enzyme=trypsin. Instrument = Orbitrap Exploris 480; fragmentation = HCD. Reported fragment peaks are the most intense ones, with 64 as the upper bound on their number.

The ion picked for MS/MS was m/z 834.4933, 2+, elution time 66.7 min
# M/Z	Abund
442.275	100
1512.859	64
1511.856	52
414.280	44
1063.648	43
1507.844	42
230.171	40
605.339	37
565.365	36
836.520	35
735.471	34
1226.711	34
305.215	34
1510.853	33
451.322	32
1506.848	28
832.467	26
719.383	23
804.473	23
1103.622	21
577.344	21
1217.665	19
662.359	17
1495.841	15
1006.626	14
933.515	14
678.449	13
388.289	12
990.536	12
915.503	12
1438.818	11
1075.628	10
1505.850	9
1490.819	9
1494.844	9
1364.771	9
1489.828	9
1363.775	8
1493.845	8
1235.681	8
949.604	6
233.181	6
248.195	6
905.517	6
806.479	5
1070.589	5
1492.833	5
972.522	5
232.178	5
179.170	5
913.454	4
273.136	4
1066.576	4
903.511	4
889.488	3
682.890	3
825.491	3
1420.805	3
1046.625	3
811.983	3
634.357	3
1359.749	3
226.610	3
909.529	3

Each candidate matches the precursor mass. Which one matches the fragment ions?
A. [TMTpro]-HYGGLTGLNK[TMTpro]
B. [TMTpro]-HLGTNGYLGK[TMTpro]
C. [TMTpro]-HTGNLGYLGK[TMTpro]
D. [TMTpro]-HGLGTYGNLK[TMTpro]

Best fit: A

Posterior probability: 0.99
Explained peaks:
| m/z | ion |
|---|---|
| 451.322 | y1 |
| 565.365 | y2 |
| 678.449 | y3 |
| 735.471 | y4 |
| 836.520 | y5 |
| 949.604 | y6 |
| 1006.626 | y7 |
| 1063.648 | y8 |
| 1226.711 | y9 |
| 442.275 | b1 |
| 605.339 | b2 |
| 662.359 | b3 |
| 719.383 | b4 |
| 832.467 | b5 |
| 933.515 | b6 |
| 990.536 | b7 |
| 1103.622 | b8 |
| 1217.665 | b9 |
| 1046.625 | y8-NH3 |
| 915.503 | b6-H2O |
| 972.522 | b7-H2O |
| 414.280 | a1 |
| 577.344 | a2 |
| 804.473 | a5 |
| 905.517 | a6 |
| 1075.628 | a8 |
| 825.491 | precursor-H2O++ |
| 305.215 | cleaved tag |